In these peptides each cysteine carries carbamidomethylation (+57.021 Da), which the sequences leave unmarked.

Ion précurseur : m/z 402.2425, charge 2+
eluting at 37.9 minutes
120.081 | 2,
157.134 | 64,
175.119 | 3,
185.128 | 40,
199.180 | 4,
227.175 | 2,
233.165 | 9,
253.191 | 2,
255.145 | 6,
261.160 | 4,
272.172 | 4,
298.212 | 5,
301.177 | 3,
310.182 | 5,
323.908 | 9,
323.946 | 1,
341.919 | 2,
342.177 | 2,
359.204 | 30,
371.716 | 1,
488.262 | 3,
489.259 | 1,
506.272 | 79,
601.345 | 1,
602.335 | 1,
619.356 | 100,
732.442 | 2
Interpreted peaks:
| m/z | ion |
|---|---|
| 175.119 | y1 +R |
| 272.172 | y2 +P |
| 359.204 | y3 +S |
| 506.272 | y4 +F |
| 619.356 | y5 +L |
| 310.182 | y5++ |
| 732.442 | y6 +L |
| 185.128 | b2 +AL |
| 298.212 | b3 +L |
| 255.145 | y2-NH3 |
| 342.177 | y3-NH3 |
| 488.262 | y4-H2O |
| 601.345 | y5-H2O |
| 602.335 | y5-NH3 |
| 301.177 | y5-H2O++ |
| 157.134 | a2 |
| 199.180 | internal LL-CO |
| 227.175 | internal LL |
| 233.165 | internal LF-CO |
| 261.160 | internal LF |
| 120.081 | imm(F) |
Proposed peptide: ALLFSPR
Chance of being right: 99%
Mass error: +0.4 ppm; Matched intensity: 95%; Precursor neutral mass: 802.470 Da

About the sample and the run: Sample conditions: run type: standard. Fragmented by HCD. These are synthetic peptides, not a digest.